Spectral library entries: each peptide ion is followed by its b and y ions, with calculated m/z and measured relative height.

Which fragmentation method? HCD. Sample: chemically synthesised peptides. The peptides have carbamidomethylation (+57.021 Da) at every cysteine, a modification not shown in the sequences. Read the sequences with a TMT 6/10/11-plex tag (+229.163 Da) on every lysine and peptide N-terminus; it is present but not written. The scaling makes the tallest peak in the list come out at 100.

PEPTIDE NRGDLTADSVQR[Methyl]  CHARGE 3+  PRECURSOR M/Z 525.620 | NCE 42
    189.1346 = 40 y1
    250.6608 = 7 b2++
    279.1715 = 3 b3++
    317.1932 = 7 y2
    336.6850 = 100 b4++
    344.2131 = 4 b1
    393.2270 = 5 b5++
    416.2616 = 5 y3
    443.7508 = 8 b6++
    479.2694 = 8 b7++
    503.2936 = 45 y4
    536.7828 = 65 b8++
    580.2989 = 29 b9++
    618.3206 = 19 y5
    629.8331 = 4 b10++
    672.3627 = 5 b4
    689.3577 = 18 y6
    693.8624 = 2 b11++
    790.4053 = 10 y7
    886.4944 = 1 b6
    903.4894 = 9 y8
    1072.5585 = 4 b8
    1075.5378 = 3 y10
    1159.5905 = 3 b9
    1231.6389 = 1 y11

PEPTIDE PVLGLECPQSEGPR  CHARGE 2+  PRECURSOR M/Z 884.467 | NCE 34
    175.1190 = 29 y1
    272.1717 = 10 y2
    327.2230 = 6 b1
    329.1932 = 82 y3
    426.2914 = 100 b2
    458.2358 = 5 y4
    539.3754 = 67 b3
    545.2678 = 9 y5
    596.3969 = 37 b4
    709.4810 = 21 b5
    770.3792 = 22 y7
    838.5236 = 40 b6
    930.4098 = 30 y8
    998.5542 = 26 b7
    1059.4524 = 17 y9
    1172.5365 = 9 y10
    1223.6655 = 6 b9
    1229.5579 = 40 y11
    1342.6420 = 23 y12
    1439.7402 = 7 b11
    1441.7104 = 6 y13
    1593.8145 = 7 b13

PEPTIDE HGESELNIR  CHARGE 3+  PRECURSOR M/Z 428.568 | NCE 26
    175.1190 = 20 y1
    184.1182 = 23 b1++
    201.6266 = 1 y3++
    212.6289 = 19 b2++
    258.1686 = 7 y4++
    277.1502 = 86 b3++
    288.2030 = 14 y2
    320.6662 = 57 b4++
    366.2060 = 5 y6++
    367.2291 = 30 b1
    385.1875 = 43 b5++
    402.2459 = 83 y3
    424.2506 = 23 b2
    441.7296 = 10 b6++
    498.7510 = 4 b7++
    515.3300 = 100 y4
    553.2932 = 42 b3
    640.3252 = 17 b4
    644.3726 = 34 y5
    731.4046 = 65 y6
    769.3678 = 35 b5
    860.4472 = 4 y7
    882.4518 = 2 b6
    917.4687 = 2 y8
    996.4948 = 1 b7

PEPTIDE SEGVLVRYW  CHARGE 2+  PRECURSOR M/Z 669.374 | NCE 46
    205.0972 = 13 y1
    317.2022 = 15 b1
    368.1605 = 10 y2
    446.2448 = 21 b2
    485.7978 = 4 b7++
    503.2663 = 75 b3
    524.2616 = 6 y3
    602.3347 = 100 b4
    623.3300 = 3 y4
    715.4188 = 44 b5
    736.4141 = 3 y5
    814.4872 = 9 b6
    835.4825 = 3 y6
    892.5040 = 9 y7
    1021.5466 = 2 y8

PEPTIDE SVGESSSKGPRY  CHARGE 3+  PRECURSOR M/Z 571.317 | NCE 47
    182.0812 = 21 y1
    317.2022 = 87 b1
    416.2707 = 47 b2
    435.2350 = 21 y3
    473.2921 = 77 b3
    492.2565 = 30 y4
    602.3347 = 100 b4
    610.8480 = 20 b8++
    639.3587 = 26 b9++
    687.8851 = 18 b10++
    689.3668 = 41 b5
    776.3987 = 25 b6
    1110.6105 = 22 y8
    1239.6531 = 15 y9
    1296.6746 = 20 y10
    1395.7429 = 11 y11

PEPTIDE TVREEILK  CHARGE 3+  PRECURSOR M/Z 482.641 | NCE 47
    293.6974 = 25 b3++
    331.2179 = 59 b1
    358.2186 = 8 b4++
    376.2757 = 100 y1
    422.7399 = 43 b5++
    430.2863 = 39 b2
    479.2820 = 8 b6++
    489.3598 = 76 y2
    508.8187 = 3 y6++
    535.8240 = 3 b7++
    558.3529 = 2 y7++
    602.4438 = 19 y3
    715.4300 = 2 b4
    731.4865 = 7 y4
    844.4726 = 12 b5
    860.5291 = 7 y5
    957.5566 = 3 b6
    1070.6407 = 2 b7

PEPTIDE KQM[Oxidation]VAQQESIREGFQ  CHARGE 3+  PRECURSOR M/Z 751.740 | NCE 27
    147.0764 = 31 y1
    294.2177 = 15 b1++
    358.2470 = 15 b2++
    431.7647 = 15 b3++
    481.2989 = 31 b4++
    516.8174 = 38 b5++
    580.8467 = 31 b6++
    636.3100 = 8 y5
    644.8760 = 15 b7++
    709.3973 = 54 b8++
    752.9133 = 100 b9++
    836.4261 = 23 y7
    965.4687 = 8 y8
    1093.5272 = 8 y9
    1221.5858 = 8 y10